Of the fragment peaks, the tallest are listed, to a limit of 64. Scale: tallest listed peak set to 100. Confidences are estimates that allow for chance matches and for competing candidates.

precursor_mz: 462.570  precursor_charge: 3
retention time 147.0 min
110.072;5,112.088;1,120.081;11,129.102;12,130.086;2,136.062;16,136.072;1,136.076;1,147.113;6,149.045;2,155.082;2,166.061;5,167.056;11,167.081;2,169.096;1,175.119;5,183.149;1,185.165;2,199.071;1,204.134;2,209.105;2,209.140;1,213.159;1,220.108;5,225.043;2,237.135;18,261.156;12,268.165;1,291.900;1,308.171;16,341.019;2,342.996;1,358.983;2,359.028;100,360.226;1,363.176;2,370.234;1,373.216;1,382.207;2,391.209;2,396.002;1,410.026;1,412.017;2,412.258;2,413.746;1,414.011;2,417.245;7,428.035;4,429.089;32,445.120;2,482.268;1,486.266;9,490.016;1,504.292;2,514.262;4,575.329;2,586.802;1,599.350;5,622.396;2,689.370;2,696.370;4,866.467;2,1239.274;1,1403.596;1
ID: VHAPGLNLS[Phospho]GVGGK, confident, 99%
Formula: C57H97N18O20P
Bonds covered: 9 of 13
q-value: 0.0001
Protein: Neuroblast differentiation-associated protein AHNAK (AHNAK, Q09666)
Organism: Homo sapiens
Measured neutral mass: 1384.688 Da
Order not shown by the fragments: V1-H2, P4-L6, L8-S9
Fragment annotation: 147.113: y1 | 204.134: y2 | 261.156: y3 | 360.226: y4 | 417.245: y5 | 237.135: b2 | 308.171: b3 | 575.329: b6 | 689.370: b7 | 129.102: y1-H2O | 130.086: y1-NH3 | 486.266: y6-H3PO4 | 599.350: y7-H3PO4 | 413.746: y9-H3PO4(2+) | 209.140: a2 | 268.165: int(PGL) | 363.176: int(HAPG) | 382.207: int(PGLN) | 110.072: immonium H

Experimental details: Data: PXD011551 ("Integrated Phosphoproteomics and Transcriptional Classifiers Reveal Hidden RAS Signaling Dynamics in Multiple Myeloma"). Sampled organism(s): Homo sapiens. Experimental condition: health: multiple myeloma; strain: AMO-1; extract: phosphopeptide enrichment (Fe3+-IMAC). Proteolytic enzyme: trypsin. The spectra come from Q Exactive Plus, and fragmentation was by HCD.